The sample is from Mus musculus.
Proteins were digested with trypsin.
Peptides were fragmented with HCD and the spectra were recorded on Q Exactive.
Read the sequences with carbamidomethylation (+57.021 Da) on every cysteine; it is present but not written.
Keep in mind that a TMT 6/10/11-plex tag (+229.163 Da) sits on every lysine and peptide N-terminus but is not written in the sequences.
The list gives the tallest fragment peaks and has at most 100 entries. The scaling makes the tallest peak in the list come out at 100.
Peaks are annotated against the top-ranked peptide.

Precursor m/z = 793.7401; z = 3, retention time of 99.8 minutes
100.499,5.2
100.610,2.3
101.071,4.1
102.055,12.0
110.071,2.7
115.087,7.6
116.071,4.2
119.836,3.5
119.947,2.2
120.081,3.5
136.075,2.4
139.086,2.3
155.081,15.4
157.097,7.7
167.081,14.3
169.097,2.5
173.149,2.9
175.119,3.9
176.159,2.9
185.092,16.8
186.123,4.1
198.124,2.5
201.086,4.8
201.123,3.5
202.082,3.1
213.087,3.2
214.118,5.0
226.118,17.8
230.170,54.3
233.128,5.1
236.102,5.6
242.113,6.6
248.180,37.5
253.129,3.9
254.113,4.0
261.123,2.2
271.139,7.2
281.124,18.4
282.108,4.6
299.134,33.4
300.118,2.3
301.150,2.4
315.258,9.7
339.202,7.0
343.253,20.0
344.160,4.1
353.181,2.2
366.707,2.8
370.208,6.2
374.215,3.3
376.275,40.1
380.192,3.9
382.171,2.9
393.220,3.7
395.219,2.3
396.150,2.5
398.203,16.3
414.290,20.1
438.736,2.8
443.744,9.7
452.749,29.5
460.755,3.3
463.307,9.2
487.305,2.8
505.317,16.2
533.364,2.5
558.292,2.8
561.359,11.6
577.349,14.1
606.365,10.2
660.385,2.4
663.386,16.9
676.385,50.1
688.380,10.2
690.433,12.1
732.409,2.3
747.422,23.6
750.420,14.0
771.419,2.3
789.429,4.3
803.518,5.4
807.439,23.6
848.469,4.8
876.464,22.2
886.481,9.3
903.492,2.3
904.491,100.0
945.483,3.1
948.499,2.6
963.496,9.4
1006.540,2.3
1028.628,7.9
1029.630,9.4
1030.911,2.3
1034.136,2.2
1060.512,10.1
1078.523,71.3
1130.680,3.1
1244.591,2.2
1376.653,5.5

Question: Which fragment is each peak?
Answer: y(1) = 376.28, y(2) = 505.32, y(3) = 606.37, y(4) = 663.39, y(5) = 750.42, y(6) = 807.44, y(7) = 904.49, y(7)^2 = 452.75, b(1) = 343.25, b(2) = 414.29, b(3) = 561.36, b(4) = 676.39, b(5) = 747.42, b(6) = 876.46, b(7) = 963.50, b(8) = 1078.52, b(11) = 1376.65, y(2)-H2O = 487.31, y(5)-H2O = 732.41, y(5)-H2O^2 = 366.71, y(6)-H2O = 789.43, y(6)-H2O^2 = 395.22, y(7)-H2O = 886.48, y(7)-H2O^2 = 443.74, b(7)-H2O = 945.48, b(8)-H2O = 1060.51, b(10)-H2O = 1244.59, a(1) = 315.26, a(3) = 533.36, a(6) = 848.47, PG internal = 155.08, PS-CO internal = 157.10, PS-H2O internal = 167.08, PS internal = 185.09, NV-CO internal = 186.12, AE internal = 201.09, SN internal = 202.08, DP internal = 213.09, NV internal = 214.12, PGS internal = 242.11, PSN-H2O internal = 281.12, SDP-H2O internal = 282.11, PSN internal = 299.13, SDP internal = 300.12, SNV internal = 301.15, PSNV internal = 398.20, immonium E = 102.06, immonium F = 120.08, tag ion = 230.17

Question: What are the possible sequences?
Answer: IAFDAESDPSNVPGSGTEK
Confidence: 0.99

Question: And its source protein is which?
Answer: Engulfment and cell motility protein 2 (Elmo2, Q8BHL5), residues 334 to 352.

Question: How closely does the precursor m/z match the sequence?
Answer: The calculated m/z is 793.7409, so the error is -0.9 ppm.

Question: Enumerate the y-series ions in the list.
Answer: y1, y2, y3, y4, y5, y6 and y7.

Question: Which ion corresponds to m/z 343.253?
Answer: m/z 343.253, ion b(1), the first residue (I), charge 1+.